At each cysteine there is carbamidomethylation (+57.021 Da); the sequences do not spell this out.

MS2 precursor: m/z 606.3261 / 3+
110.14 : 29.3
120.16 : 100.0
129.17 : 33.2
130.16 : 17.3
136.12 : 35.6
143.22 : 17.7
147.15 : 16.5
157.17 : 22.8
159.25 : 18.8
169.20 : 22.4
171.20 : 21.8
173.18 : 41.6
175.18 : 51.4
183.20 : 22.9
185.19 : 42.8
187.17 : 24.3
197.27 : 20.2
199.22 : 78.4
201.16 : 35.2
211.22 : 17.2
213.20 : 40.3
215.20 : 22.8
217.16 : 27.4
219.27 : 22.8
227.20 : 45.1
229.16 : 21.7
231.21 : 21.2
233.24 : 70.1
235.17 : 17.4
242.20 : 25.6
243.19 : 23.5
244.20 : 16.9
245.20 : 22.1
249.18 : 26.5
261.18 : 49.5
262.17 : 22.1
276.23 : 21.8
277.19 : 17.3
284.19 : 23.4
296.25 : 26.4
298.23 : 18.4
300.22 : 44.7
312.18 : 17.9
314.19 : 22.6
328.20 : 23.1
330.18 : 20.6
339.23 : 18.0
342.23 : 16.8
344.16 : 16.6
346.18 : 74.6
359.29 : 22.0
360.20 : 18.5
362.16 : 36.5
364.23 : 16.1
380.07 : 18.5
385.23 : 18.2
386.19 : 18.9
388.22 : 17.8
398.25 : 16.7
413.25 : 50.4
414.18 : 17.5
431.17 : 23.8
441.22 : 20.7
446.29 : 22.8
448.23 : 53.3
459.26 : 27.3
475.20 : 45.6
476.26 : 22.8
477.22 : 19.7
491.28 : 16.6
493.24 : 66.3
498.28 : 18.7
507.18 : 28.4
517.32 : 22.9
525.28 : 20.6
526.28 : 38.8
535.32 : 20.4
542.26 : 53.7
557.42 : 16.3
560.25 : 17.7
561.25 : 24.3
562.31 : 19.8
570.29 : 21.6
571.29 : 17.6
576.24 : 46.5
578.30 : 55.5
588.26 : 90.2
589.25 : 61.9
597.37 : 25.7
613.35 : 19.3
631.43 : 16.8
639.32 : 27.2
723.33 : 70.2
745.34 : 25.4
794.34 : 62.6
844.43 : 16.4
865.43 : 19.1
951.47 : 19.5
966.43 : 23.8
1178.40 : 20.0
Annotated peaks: imm(F) at 120.16, y_1 at 175.18, a_2 at 199.22, b_2 at 227.20, y_2 at 262.17, b_3 at 298.23, y_5++ at 362.16, a_4 at 385.23, b_4 at 413.25, b_4 M+1 at 414.18, y_3-NH3 at 431.17, y_3 at 448.23, a_5 at 498.28, b_5 at 526.28, y_4 at 576.24, b_6 at 639.32, y_5 at 723.33, y_6 at 794.34, y_7 at 865.43, y_8 at 966.43
Candidate: LIADILPDTAAFQWSR (near certain, 99%)
PTMs: none; Calculated monoisotopic mass: 1815.9519 Da; Precursor error: +2.5 ppm; Backbone bonds with an ion: 13 of 15; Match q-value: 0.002; Order taken from the database: P7-D8

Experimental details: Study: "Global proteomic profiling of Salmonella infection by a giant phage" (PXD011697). Taxonomy: Salmonella phage SPN3US. Recorded for this sample: material: cells; medium: M9CA medium with glucose. The protease here was trypsin. Mass spectrometer used: Orbitrap Fusion Lumos. Low-resolution MS/MS; allow 0.5 m/z on fragment masses.